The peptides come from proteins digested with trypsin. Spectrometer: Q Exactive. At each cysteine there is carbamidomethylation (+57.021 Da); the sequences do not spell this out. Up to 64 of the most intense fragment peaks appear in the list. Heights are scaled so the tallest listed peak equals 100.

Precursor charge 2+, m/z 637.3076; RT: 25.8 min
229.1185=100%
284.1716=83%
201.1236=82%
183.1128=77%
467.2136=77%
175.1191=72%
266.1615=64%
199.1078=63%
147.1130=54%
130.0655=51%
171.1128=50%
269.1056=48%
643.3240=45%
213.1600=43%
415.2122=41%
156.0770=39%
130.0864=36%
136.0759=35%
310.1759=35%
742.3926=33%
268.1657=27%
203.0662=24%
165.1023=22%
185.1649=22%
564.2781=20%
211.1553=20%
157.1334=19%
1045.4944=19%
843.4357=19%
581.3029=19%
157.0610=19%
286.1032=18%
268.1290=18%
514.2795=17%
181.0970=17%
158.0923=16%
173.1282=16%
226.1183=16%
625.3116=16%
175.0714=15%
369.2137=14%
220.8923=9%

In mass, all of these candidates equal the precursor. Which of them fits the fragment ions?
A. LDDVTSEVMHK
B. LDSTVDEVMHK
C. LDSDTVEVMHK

C, that is, LDSDTVEVMHK.

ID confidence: 0.99
Identified fragments:
y1-NH3: 130.0864
y1: 147.1130
a2: 201.1236
b2: 229.1185
y2-H2O: 266.1615
y2: 284.1716
y3: 415.2122
y4: 514.2795
y5-H2O: 625.3116
y5: 643.3240
y6: 742.3926
y7: 843.4357
y9: 1045.4944